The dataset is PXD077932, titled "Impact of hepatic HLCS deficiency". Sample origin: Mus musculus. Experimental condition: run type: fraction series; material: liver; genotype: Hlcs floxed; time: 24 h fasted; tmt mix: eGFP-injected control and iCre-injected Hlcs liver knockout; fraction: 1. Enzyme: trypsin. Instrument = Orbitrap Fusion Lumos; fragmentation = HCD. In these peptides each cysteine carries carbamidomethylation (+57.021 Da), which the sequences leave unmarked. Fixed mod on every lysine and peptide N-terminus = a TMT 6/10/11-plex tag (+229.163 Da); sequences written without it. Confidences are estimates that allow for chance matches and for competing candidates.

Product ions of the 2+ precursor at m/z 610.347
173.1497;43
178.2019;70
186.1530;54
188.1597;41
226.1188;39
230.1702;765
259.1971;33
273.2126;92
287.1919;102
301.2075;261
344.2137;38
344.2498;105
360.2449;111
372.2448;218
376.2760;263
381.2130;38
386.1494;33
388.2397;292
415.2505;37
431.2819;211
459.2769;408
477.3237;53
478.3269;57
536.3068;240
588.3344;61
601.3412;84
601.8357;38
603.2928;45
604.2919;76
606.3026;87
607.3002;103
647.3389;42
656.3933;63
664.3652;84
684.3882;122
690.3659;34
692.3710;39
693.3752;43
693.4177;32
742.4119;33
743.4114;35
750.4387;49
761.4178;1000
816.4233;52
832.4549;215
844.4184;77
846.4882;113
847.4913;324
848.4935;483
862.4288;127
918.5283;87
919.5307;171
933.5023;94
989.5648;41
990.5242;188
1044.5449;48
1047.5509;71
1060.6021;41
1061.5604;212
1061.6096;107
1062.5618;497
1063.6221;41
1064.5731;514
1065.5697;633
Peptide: GTAPQCK
Posterior probability: 99%
Formula: C46[13C]8H92N12[15N]2O15S | Monoisotopic mass: 1218.6796 Da | Matched intensity: 45% | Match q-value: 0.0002 | Precursor neutral mass: 1218.679 Da | Order not shown by the fragments: none
Interpreted peaks:
173.1497;43 [unknown]
178.2019;70 [unknown]
186.1530;54 [unknown]
188.1597;41 [unknown]
226.1188;39 [unknown]
230.1702;765 [tag ion]
259.1971;33 [a1]
273.2126;92 [unknown]
287.1919;102 [b1]
301.2075;261 [unknown]
344.2137;38 [unknown]
344.2498;105 [unknown]
360.2449;111 [a2]
372.2448;218 [unknown]
376.2760;263 [y1]
381.2130;38 [y4 2+]
386.1494;33 [int(PQC)]
388.2397;292 [b2]
415.2505;37 [unknown]
431.2819;211 [a3]
459.2769;408 [b3]
477.3237;53 [unknown]
478.3269;57 [unknown]
536.3068;240 [y2]
588.3344;61 [unknown]
601.3412;84 [precursor-H2O 2+]
601.8357;38 [precursor-NH3 2+]
603.2928;45 [unknown]
604.2919;76 [unknown]
606.3026;87 [unknown]
607.3002;103 [unknown]
647.3389;42 [y3-NH3]
656.3933;63 [a5]
664.3652;84 [y3]
684.3882;122 [b5]
690.3659;34 [unknown]
692.3710;39 [unknown]
693.3752;43 [unknown]
693.4177;32 [unknown]
742.4119;33 [unknown]
743.4114;35 [y4-H2O]
750.4387;49 [unknown]
761.4178;1000 [y4]
816.4233;52 [a6]
832.4549;215 [y5]
844.4184;77 [b6]
846.4882;113 [unknown]
847.4913;324 [unknown]
848.4935;483 [unknown]
862.4288;127 [unknown]
918.5283;87 [unknown]
919.5307;171 [unknown]
933.5023;94 [y6]
989.5648;41 [unknown]
990.5242;188 [unknown]
1044.5449;48 [unknown]
1047.5509;71 [unknown]
1060.6021;41 [unknown]
1061.5604;212 [unknown]
1061.6096;107 [unknown]
1062.5618;497 [unknown]
1063.6221;41 [unknown]
1064.5731;514 [unknown]
1065.5697;633 [unknown]